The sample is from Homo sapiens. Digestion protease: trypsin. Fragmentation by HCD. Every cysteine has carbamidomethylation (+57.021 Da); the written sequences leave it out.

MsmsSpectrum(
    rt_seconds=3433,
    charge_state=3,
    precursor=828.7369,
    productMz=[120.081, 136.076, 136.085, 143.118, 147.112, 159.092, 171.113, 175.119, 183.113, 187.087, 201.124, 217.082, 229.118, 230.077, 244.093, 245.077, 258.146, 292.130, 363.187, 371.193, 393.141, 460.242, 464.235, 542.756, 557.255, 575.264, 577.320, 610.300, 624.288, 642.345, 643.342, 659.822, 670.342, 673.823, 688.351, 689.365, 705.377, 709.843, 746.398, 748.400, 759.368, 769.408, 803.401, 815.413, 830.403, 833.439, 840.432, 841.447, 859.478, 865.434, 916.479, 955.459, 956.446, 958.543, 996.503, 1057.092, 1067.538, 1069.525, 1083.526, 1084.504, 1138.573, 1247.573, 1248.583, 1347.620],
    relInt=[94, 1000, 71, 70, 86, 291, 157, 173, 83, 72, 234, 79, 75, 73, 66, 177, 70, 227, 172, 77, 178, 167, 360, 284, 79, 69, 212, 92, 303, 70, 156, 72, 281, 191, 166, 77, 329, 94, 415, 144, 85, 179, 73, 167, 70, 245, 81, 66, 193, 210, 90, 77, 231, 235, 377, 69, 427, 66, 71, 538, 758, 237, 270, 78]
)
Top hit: DQ[Deamidated]YLGHLQQYVAAYQQLTSEK
Conf.: more likely than not
Alternatives: DQYLGHLQ[Deamidated]QYVAAYQQLTSEK (less likely); DQYLGHLQQ[Deamidated]YVAAYQQLTSEK (less likely)
From protein: Golgin subfamily A member 2 (GOLGA2, Q08379)
Protein positions: 613-633
Organism: Homo sapiens
Observed mass: 2483.189 Da
Annotation under the best match:
* 136.076 = immonium Y
* 143.118 = internal LG-CO
* 147.112 = y1
* 171.113 = internal LG
* 217.082 = a2
* 245.077 = b2
* 258.146 = y2-H2O
* 292.130 = internal QY
* 363.187 = y3
* 464.235 = y4
* 542.756 = b9^2+
* 577.320 = y5
* 624.288 = b10^2+
* 673.823 = b11^2+
* 688.351 = y6-NH3
* 705.377 = y6
* 833.439 = y7
* 956.446 = b8
* 996.503 = y8
* 1067.538 = y9
* 1084.504 = b9
* 1138.573 = y10
* 1247.573 = b10
* 1248.583 = b10 M+1